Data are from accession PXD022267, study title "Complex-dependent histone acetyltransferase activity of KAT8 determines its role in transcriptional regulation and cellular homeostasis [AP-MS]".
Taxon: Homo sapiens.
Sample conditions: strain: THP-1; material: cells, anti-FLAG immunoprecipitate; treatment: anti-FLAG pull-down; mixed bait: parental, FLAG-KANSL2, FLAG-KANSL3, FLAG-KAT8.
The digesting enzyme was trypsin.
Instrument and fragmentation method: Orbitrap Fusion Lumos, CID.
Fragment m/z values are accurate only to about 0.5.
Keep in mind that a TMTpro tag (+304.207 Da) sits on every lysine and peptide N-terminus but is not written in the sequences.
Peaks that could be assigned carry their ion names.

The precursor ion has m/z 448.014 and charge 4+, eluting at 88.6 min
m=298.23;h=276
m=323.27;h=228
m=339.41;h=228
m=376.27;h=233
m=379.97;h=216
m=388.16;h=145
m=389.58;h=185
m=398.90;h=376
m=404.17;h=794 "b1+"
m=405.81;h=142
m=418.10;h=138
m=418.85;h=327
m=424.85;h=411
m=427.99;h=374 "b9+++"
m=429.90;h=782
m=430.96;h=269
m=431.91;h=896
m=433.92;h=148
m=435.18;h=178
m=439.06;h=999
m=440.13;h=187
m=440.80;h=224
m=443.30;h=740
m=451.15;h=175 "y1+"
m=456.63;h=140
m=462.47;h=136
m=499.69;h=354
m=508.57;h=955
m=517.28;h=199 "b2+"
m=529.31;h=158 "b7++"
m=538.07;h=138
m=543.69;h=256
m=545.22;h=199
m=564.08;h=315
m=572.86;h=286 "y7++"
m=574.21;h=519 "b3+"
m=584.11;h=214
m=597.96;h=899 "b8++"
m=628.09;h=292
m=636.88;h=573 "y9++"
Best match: VLGAQHFHSGK - confident
Monoisotopic mass: 1788.0292 Da; Matched intensity: 28%; Protein: E3 ubiquitin-protein ligase TRIM21 (TRIM21, P19474); Stretches of unproven order: Q5-F7